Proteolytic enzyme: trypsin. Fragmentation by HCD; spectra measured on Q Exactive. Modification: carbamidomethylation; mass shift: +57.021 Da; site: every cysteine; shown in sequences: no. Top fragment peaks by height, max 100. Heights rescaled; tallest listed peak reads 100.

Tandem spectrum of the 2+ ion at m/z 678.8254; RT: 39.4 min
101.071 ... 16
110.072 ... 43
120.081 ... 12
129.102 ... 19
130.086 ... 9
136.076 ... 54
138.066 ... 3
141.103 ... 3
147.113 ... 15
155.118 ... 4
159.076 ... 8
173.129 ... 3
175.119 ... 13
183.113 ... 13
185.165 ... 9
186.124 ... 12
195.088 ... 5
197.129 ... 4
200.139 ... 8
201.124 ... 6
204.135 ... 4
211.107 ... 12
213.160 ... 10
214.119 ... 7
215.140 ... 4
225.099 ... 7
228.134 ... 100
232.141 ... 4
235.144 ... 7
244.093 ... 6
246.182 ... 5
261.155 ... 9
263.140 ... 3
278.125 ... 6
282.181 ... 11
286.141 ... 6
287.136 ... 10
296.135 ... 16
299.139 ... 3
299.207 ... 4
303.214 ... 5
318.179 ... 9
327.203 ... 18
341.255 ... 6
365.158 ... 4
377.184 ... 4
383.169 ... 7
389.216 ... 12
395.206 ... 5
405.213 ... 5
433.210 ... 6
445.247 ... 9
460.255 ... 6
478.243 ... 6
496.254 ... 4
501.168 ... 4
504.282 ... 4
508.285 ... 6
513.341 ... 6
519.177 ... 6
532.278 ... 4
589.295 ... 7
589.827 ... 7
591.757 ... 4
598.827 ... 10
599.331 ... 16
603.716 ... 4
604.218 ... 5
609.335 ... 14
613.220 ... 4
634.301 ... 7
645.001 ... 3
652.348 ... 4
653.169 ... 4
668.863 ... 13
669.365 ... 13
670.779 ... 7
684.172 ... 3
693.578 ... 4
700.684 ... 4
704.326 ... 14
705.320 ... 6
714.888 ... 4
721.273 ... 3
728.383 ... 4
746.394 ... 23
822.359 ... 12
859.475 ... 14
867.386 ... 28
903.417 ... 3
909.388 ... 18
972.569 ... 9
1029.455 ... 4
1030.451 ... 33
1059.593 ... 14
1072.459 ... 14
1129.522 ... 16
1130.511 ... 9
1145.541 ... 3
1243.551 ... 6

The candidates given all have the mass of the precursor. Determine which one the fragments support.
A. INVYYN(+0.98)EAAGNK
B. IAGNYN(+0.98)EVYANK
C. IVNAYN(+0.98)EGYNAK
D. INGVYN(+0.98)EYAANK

A - INVYYN(+0.98)EAAGNK.

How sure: 0.99
Annotation: 129.102 [y1-H2O] | 130.086 [y1-NH3] | 136.076 [imm(Y)] | 147.113 [y1] | 200.139 [a2] | 211.107 [b2-NH3] | 228.134 [b2] | 261.155 [y2] | 299.207 [a3] | 318.179 [y3] | 327.203 [b3] | 377.184 [internal NVY] | 389.216 [y4] | 460.255 [y5] | 589.295 [y6] | 704.326 [y7] | 867.386 [y8] | 1030.451 [y9] | 1129.522 [y10] | 1243.551 [y11]